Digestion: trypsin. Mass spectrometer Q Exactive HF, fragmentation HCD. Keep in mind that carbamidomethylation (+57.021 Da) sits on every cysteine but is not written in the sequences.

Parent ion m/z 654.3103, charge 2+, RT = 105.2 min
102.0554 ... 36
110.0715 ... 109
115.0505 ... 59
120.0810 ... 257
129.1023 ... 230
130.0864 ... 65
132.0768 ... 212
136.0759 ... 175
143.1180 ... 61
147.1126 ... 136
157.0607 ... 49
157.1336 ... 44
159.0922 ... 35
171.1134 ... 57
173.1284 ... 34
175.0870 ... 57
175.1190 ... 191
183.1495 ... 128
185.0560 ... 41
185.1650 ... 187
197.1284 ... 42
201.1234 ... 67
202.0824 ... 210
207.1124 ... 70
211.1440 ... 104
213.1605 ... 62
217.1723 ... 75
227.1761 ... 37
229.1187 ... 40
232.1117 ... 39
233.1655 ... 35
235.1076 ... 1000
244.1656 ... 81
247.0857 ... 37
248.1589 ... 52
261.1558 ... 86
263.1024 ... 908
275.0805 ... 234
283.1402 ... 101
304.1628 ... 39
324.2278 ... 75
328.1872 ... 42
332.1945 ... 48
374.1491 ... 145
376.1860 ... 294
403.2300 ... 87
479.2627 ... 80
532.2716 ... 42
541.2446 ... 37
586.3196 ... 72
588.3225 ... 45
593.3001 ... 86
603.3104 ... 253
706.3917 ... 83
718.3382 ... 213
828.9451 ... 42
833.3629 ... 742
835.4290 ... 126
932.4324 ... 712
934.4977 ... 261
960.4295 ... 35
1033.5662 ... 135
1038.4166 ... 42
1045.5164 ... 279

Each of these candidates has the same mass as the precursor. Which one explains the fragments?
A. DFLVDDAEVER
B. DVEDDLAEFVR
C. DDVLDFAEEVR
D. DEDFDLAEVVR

A; DFLVDDAEVER. Number of matched b and y ions: 11 for A, 1 for B, 4 for C and 2 for D.

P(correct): 0.99
What each peak is: {"102.0554": "E immonium", "120.0810": "F immonium", "175.1190": "y1+", "185.1650": "int. LV-CO", "201.1234": "int. EV-CO", "213.1605": "int. LV", "229.1187": "int. EV", "235.1076": "a2+", "263.1024": "b2+", "304.1628": "y2+", "328.1872": "int. LVD", "376.1860": "b3+", "403.2300": "y3+", "532.2716": "y4+", "603.3104": "y5+", "718.3382": "y6+", "833.3629": "y7+", "932.4324": "y8+", "1045.5164": "y9+"}